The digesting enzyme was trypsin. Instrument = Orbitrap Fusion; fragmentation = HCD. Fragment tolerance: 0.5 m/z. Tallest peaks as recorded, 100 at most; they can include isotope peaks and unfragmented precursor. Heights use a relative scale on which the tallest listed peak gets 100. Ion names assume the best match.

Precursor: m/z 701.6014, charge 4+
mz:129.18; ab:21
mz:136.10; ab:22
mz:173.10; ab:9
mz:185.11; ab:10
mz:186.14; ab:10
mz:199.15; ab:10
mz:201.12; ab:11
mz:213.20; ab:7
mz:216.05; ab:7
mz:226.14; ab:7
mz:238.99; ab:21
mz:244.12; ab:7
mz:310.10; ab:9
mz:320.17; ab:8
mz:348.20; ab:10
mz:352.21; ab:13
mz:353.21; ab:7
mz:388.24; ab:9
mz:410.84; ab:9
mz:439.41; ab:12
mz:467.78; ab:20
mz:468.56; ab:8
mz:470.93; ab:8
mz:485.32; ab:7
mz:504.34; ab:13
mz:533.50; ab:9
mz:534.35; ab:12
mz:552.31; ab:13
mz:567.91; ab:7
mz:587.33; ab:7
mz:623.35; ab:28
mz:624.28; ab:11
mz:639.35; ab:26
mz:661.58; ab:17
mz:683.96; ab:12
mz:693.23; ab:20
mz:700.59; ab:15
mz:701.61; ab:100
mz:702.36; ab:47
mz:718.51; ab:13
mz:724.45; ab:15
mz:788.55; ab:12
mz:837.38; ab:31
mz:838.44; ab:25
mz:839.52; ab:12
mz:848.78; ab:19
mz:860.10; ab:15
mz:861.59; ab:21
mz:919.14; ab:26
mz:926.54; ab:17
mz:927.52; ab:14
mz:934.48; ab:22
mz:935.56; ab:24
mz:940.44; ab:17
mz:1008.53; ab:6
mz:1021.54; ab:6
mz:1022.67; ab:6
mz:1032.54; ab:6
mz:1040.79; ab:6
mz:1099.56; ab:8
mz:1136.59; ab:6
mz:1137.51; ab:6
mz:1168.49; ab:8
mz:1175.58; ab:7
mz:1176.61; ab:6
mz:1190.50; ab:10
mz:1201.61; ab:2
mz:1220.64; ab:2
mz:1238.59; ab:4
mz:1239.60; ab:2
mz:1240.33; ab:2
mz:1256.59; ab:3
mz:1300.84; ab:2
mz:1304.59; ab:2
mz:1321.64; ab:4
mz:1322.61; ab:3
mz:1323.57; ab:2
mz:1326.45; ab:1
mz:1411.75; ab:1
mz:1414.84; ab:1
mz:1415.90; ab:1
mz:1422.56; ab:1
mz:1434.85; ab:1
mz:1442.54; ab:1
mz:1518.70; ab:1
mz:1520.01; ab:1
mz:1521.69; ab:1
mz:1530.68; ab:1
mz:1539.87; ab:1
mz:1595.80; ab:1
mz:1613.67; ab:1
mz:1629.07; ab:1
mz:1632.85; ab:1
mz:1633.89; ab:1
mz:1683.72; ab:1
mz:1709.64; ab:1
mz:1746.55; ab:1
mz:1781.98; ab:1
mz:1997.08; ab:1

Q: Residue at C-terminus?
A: It is lysine (K).

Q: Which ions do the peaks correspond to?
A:
  310.10 y2 +YK
  639.35 y5 +PTM
  320.17 y5^2
  837.38 y7 +PT
  934.48 y8 +P
  467.78 y8^2
  1021.54 y9 +S
  1136.59 y10 +D
  1321.64 y12 +GK
  661.58 y12^2
  861.59 y16^2
  919.14 y17^2 +D
  1040.79 y19^2 +NE
  238.99 b2 +TH
  352.21 b3 +L
  552.31 b5 +SL
  623.35 b6 +A
  724.45 b7 +T
  1256.59 b12
  935.56 b18^2
  1032.54 b20^2 +PP
  788.55 b23^3 +TPT
  129.18 y1-H2O
  1304.59 y12-NH3
  534.35 b5-H2O
  926.54 b18-H2O^2
  136.10 imm(Y)
  624.28 b6 iso1
  1322.61 y12 iso1

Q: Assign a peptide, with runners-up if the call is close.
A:
- THLSLATNEDSSLLGKDSPPTPTMYK (firm)

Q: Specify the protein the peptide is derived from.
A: Palmitoyltransferase ZDHHC5 (Zdhhc5, Q8VDZ4), residues 328 to 353.

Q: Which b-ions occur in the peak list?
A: b2, b3, b5, b6, b7, b12, b18, b20 and b23.

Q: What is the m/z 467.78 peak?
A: m/z 467.78 represents y8^2, namely the last 8 residues (PPTPTMYK), charge 2+.

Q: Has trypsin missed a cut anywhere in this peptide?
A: 1, located after K16.